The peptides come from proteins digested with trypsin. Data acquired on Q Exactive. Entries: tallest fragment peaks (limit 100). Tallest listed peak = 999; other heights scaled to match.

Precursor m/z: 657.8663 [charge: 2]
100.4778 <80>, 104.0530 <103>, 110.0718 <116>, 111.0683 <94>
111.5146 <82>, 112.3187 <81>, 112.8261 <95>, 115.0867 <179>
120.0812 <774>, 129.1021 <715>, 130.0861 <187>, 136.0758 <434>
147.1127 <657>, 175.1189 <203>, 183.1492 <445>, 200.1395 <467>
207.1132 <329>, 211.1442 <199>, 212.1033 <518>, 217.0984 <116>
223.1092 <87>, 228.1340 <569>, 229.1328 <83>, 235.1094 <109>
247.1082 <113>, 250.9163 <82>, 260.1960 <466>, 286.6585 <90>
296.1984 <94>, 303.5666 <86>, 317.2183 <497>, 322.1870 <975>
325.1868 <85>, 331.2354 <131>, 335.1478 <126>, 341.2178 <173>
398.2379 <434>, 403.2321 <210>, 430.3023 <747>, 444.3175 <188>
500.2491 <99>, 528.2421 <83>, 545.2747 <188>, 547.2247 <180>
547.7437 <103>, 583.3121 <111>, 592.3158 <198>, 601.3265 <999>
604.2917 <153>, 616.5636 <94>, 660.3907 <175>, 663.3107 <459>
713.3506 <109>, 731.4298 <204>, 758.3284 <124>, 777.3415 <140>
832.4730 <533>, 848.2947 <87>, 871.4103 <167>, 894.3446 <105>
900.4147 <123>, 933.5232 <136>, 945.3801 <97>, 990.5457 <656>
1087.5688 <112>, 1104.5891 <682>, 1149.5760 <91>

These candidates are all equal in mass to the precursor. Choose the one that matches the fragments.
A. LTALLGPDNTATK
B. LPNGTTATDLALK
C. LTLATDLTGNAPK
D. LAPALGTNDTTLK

Choose B, LPNGTTATDLALK. The counts of b and y ions that match are 2 for A, 14 for B, 2 for C and 3 for D.

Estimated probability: 0.99
Assignments:
y1-H2O	129.1021
y1-NH3	130.0861
y1	147.1127
a2	183.1492
b2	211.1442
int. PN	212.1033
y2	260.1960
y6-NH3²⁺	322.1870
b3	325.1868
y3	331.2354
y4	444.3175
y12-H2O²⁺	592.3158
y12²⁺	601.3265
y6	660.3907
y7	731.4298
y8	832.4730
b9	871.4103
y9	933.5232
y10	990.5457
y11-NH3	1087.5688
y11	1104.5891